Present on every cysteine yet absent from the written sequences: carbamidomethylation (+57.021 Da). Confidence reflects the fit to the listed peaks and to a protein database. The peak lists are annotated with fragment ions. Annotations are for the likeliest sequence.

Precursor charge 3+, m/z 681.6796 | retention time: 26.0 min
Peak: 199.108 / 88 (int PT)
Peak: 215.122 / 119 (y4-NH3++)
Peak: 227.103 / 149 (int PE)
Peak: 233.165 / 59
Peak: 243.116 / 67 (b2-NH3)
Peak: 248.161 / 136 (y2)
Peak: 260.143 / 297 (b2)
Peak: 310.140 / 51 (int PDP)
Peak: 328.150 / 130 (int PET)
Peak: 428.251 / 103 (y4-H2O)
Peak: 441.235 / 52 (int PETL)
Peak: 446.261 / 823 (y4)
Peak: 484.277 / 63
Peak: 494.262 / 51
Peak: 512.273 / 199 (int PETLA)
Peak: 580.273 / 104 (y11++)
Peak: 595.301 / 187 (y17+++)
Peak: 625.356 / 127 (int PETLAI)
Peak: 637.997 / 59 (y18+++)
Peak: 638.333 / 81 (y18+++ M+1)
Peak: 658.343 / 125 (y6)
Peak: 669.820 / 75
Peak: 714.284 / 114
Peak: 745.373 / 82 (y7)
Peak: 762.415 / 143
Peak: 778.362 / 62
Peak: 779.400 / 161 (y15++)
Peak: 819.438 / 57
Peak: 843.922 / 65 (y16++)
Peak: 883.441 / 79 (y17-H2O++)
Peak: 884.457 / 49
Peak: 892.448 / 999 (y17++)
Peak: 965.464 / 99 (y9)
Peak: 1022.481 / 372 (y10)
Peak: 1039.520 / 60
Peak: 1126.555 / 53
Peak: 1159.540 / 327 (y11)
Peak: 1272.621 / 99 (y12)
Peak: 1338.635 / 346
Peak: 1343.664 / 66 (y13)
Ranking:
1. MKPETLAIHGGYSPDPTTK: 99%
Mods: none; Formula: C90H143N23O29S; Monoisotopic mass: 2042.0143 Da; Intensity explained: 82%; Bonds covered: 13 of 18; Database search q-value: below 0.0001; Protein match: O-succinylhomoserine sulfhydrylase (GPY51_04825, A0A6L9JNB9); Location: 1-19; Taxon: Photorhabdus laumondii

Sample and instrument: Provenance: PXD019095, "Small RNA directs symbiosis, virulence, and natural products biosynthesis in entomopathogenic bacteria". The sample analysed here came from Photorhabdus laumondii. The protease here was trypsin. The instrument used was Q Exactive.